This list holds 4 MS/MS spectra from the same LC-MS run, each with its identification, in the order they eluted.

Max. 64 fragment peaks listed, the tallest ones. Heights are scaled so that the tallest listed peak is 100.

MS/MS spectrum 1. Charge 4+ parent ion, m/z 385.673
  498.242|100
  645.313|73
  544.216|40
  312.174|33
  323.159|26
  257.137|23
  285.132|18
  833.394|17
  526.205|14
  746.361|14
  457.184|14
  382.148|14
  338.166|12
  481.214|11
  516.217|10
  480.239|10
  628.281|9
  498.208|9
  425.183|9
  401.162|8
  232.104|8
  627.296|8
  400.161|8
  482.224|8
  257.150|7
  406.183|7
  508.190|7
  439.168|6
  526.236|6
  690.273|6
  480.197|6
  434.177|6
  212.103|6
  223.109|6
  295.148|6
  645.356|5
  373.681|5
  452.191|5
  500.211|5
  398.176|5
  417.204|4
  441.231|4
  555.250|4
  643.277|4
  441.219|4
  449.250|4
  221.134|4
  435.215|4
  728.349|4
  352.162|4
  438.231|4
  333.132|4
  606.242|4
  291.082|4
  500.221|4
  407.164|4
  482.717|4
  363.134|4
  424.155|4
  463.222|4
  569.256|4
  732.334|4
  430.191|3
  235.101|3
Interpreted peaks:
| m/z | ion |
|---|---|
| 312.174 | y2 +HR |
| 441.219 | y3 +E |
| 498.242 | y4 +G |
| 645.313 | y5 +F |
| 323.159 | y5^2 |
| 746.361 | y6 +T |
| 373.681 | y6^2 |
| 833.394 | y7 +S |
| 417.204 | y7^2 |
| 628.281 | y11^2 |
| 285.132 | b2 +HF |
| 400.161 | b3 +D |
| 457.184 | b4 +G |
| 544.216 | b5 +S |
| 295.148 | y2-17 |
| 480.239 | y4-18 |
| 481.214 | y4-17 |
| 627.296 | y5-18 |
| 728.349 | y6-18 |
| 382.148 | b3-18 |
| 439.168 | b4-18 |
| 526.205 | b5-18 |
| 257.137 | a2 |
| 516.217 | a5 |
Suggested sequence: HFDGSYSTFGEHR
Reliability: near certain
Elemental formula: C68H90N20O22
From protein: Alpha-2-macroglobulin (A2M, Q7SIH1)
Neutral mass: 1538.663 Da
Order not shown by the fragments: H1-F2, H12-R13

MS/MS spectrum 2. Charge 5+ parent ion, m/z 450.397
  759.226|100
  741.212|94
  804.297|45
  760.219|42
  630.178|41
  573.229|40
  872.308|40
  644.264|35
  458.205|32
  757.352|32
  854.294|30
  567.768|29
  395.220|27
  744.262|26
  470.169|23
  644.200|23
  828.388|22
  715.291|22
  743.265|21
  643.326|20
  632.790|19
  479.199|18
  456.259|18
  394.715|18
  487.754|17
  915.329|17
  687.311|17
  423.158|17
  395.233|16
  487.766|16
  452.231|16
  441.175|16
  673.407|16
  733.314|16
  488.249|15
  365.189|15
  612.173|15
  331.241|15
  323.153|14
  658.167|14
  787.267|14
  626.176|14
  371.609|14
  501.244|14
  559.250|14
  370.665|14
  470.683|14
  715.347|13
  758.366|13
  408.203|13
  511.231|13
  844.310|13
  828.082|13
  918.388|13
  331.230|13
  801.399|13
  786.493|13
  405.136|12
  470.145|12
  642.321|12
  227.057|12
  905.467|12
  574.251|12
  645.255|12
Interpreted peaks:
| m/z | ion |
|---|---|
| 331.230 | y3 +LAK |
| 673.407 | y6 +RAD |
| 394.715 | y7^2 +D |
| 452.231 | y8^2 +D |
| 487.754 | y9^2 +A |
| 567.768 | y10^2 +C(cam) |
| 644.200 | b5 |
| 759.226 | b6 +D |
| 872.308 | b7 +L |
| 559.250 | y10-17^2 |
| 626.176 | b5-18 |
| 741.212 | b6-18 |
| 854.294 | b7-18 |
| 844.310 | a7 |
| 456.259 | int RADL |
| 458.205 | int ADDR |
| 470.145 | int C(cam)HGD |
Suggested sequence: EC(cam)C(cam)HGDLLEC(cam)ADDRADLAK
Reliability: near certain
Elemental formula: C88H142N28O35S3
Neutral mass: 2246.949 Da
Order not shown by the fragments: E1-G5, L8-E9, R14-D16, L17-K19

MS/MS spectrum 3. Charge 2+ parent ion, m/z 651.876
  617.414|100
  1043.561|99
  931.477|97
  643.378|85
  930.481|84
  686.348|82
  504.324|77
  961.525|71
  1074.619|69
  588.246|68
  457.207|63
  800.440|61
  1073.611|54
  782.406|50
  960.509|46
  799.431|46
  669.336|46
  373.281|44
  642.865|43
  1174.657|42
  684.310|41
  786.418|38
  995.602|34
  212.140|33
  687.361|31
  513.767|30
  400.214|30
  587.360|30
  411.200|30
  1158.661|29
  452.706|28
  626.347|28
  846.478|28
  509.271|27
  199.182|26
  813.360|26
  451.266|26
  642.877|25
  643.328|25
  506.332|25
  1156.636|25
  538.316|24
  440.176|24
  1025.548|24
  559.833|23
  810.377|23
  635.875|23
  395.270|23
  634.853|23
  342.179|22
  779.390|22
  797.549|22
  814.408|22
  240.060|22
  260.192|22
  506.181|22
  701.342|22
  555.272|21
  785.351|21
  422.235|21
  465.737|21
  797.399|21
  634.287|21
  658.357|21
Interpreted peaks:
| m/z | ion |
|---|---|
| 260.192 | y2 +IK |
| 373.281 | y3 +L |
| 504.324 | y4 +M |
| 617.414 | y5 +I |
| 846.478 | y7 +ND |
| 960.509 | y8 +N |
| 1073.611 | y9 +L |
| 1174.657 | y10 +T |
| 686.348 | b6 |
| 799.431 | b7 +I |
| 400.214 | b7^2 |
| 930.481 | b8 +M |
| 465.737 | b8^2 |
| 1043.561 | b9 +L |
| 1156.636 | b10 +I |
| 212.140 | b2-18 |
| 782.406 | b7-17 |
| 1025.548 | b9-18 |
| 513.767 | b9-17^2 |
| 658.357 | a6 |
| 642.865 | prec-18^2 |
| 342.179 | int LNN |
| 457.207 | int LNND |
| 931.477 | b8 isotope |
| 1074.619 | y9 isotope |
Suggested sequence: KTLNNDIMLIK
Reliability: near certain
Elemental formula: C57H103N15O17S
From protein: Serine protease 1 (PRSS1, P07477)
Neutral mass: 1301.737 Da
Order not shown by the fragments: N5-D6

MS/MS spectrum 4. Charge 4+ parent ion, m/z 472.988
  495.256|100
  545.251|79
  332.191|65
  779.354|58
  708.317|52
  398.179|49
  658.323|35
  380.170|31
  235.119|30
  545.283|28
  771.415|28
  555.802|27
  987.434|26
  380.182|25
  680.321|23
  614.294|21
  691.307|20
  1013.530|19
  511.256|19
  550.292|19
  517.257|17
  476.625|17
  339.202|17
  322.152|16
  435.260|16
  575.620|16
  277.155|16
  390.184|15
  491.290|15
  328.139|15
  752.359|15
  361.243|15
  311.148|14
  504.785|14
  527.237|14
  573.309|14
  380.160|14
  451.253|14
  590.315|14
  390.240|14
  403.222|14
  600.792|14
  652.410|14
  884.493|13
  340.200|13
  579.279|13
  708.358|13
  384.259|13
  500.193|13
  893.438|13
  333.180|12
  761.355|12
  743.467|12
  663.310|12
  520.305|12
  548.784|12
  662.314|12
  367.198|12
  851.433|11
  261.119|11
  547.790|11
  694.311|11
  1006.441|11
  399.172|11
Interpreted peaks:
| m/z | ion |
|---|---|
| 332.191 | y3 +ANK |
| 495.256 | y4 +Y |
| 658.323 | y5 +Y |
| 771.415 | y6 +L |
| 884.493 | y7 +L |
| 1013.530 | y8 +E |
| 555.802 | y9^2 +P |
| 235.119 | b2 +HP |
| 398.179 | b3 +Y |
| 545.251 | b4 +F |
| 708.317 | b5 +Y |
| 779.354 | b6 +A |
| 390.184 | b6^2 |
| 380.170 | b3-18 |
| 527.237 | b4-18 |
| 761.355 | b6-18 |
| 987.434 | b8-18 |
| 517.257 | a4 |
| 680.321 | a5 |
| 277.155 | int LY |
| 390.240 | int LLY |
| 511.256 | int LYYA |
Suggested sequence: HPYFYAPELLYYANK
Reliability: near certain
Elemental formula: C94H125N19O23
From protein: Albumin (ALB, P02769)
Neutral mass: 1887.923 Da
Order not shown by the fragments: H1-P2, A13-K15

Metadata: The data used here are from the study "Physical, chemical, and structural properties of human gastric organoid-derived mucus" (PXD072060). Species listed for the study: Homo sapiens and Sus scrofa domesticus. The sample: material: bioengineered gastric mucus (organoid air-liquid interface monolayer); strain: gastric organoid. Enzymatic digestion was performed using trypsin. Data were collected on Bruker Daltonics timsTOF series.